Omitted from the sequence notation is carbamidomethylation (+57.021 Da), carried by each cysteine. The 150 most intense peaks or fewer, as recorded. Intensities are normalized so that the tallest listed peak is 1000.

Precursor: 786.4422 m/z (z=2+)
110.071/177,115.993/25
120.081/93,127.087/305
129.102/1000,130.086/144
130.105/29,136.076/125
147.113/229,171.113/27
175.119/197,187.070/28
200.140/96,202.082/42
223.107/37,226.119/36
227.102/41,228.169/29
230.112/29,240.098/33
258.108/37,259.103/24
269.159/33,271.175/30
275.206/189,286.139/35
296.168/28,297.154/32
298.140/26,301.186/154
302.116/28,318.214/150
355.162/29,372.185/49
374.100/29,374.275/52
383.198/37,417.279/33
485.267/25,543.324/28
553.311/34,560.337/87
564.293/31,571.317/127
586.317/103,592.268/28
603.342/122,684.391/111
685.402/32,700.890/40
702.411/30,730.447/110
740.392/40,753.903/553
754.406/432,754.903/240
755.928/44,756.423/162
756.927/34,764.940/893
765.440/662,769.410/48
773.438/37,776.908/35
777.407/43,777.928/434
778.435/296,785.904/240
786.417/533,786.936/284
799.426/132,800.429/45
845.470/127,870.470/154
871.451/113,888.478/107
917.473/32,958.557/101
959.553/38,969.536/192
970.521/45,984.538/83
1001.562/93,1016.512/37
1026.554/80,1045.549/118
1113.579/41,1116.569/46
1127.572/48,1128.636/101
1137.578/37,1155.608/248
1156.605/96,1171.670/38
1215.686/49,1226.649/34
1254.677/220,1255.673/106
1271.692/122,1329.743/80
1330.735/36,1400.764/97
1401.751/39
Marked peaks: 147.113 -> y1; 318.214 -> y2; 417.279 -> y3; 603.342 -> y5; 702.411 -> y6; 773.438 -> y7; 888.478 -> y8; 1001.562 -> y9; 1171.670 -> y11; 200.140 -> b2; 571.317 -> b6; 684.391 -> b7; 799.426 -> b8; 870.470 -> b9; 969.536 -> b10; 485.267 -> b10^2+; 1026.554 -> b11; 1155.608 -> b12; 1254.677 -> b13; 129.102 -> y1-H2O; 130.086 -> y1-NH3; 301.186 -> y2-NH3; 586.317 -> y5-NH3; 756.423 -> y7-NH3; 871.451 -> y8-NH3; 984.538 -> y9-NH3; 296.168 -> b3-H2O; 297.154 -> b3-NH3; 383.198 -> b4-H2O; 553.311 -> b6-H2O; 1137.578 -> b12-H2O; 543.324 -> a6; 777.928 -> precursor-NH3^2+; 259.103 -> internal NSG; 286.139 -> internal DAV; 372.185 -> internal NSGL; 130.105 -> y1-H2O M+1; 778.435 -> precursor-NH3^2+ M+1; 800.429 -> b8 M+1; 1156.605 -> b12 M+1; 1255.673 -> b13 M+1
Likeliest peptide: KANSGLIDAVGEVK(carb)K (very likely)
Molecular formula: C67H118N20O23
Theoretical neutral mass: 1570.8679 Da
Cleavages seen: 11 of 14
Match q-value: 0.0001
Protein: Vinculin (DPMN_012852, A0A9D4N7T8)
Position in protein: 693-707
Organism: Dreissena polymorpha

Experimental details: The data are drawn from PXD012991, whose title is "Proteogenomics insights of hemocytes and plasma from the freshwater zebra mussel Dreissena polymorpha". Sample species: Dreissena polymorpha. Peptides were produced with trypsin as the protease. Which instrument? Q Exactive.